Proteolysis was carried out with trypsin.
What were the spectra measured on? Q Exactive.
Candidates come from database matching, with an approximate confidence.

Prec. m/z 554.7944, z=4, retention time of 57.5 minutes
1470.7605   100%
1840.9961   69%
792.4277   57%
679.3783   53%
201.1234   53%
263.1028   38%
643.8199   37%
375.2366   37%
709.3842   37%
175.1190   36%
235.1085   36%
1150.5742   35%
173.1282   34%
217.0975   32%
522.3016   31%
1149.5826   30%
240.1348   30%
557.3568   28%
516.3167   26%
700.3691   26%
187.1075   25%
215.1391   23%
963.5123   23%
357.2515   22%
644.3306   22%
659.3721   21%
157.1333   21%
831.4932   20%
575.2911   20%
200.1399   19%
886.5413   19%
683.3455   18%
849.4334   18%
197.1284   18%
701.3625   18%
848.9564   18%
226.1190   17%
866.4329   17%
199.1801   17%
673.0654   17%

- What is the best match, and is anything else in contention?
  FDLGSLLALHGEGSTEEKGKK (99%)

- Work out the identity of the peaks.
  197.1284 -> y5^3+, 235.1085 -> a2, 263.1028 -> b2, 575.2911 -> y11^2+, 643.8199 -> y12^2+, 700.3691 -> y13^2+, 792.4277 -> y15^2+, 848.9564 -> y16^2+, 963.5123 -> y9, 1149.5826 -> y11, 1470.7605 -> y14, 1840.9961 -> y18

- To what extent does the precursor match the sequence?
  Error 0.0 ppm vs. calculated m/z 554.7944.